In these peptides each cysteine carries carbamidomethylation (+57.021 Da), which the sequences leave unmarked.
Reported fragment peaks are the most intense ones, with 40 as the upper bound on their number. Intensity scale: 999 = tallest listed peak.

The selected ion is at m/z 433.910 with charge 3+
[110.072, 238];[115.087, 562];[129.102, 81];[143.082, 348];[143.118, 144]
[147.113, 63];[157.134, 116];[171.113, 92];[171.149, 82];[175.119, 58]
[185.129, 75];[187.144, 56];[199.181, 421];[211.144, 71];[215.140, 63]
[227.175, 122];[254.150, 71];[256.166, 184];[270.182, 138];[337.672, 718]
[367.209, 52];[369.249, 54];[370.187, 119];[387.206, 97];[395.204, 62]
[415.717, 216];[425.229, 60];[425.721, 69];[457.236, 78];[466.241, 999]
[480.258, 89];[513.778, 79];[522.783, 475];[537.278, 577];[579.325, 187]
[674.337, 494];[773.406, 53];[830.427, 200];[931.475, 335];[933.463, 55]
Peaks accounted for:
175.12 → y_1
480.26 → y_4
537.28 → y_5
674.34 → y_6
337.67 → y_6++
773.41 → y_7
387.21 → y_7++
830.43 → y_8
415.72 → y_8++
931.48 → y_9
466.24 → y_9++
522.78 → y_10++
579.33 → y_11++
143.08 → b_2
256.17 → b_3
369.25 → b_4
457.24 → y_9-H2O++
513.78 → y_10-H2O++
115.09 → a_2
157.13 → internal AL-CO
185.13 → internal AL
187.14 → internal IT-CO
199.18 → internal LI-CO
215.14 → internal IT
227.18 → internal LI
395.20 → internal TGVH
110.07 → imm. H
Putative IDs:
1. AALITGVHGFTGR, 0.99
Modifications: none
Theoretical neutral mass: 1298.7095 Da
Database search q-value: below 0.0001
Taxon: Cupriavidus necator
Neutral mass: 1298.708 Da
Order not shown by the fragments: F10-G12

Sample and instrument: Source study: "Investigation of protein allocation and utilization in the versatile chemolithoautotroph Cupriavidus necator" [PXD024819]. organism=Cupriavidus necator H16. Sample conditions: strain: H16 (DSM 428); genome: GCA_000009285.2; material: whole cells; setting: chemostat steady state; medium: minimal medium, ammonium limitation (fructose carbon source); dilution rate: 0.20 per hour. Peptides were generated by digestion with trypsin. The instrument in this experiment was Q Exactive HF; ions were fragmented by HCD.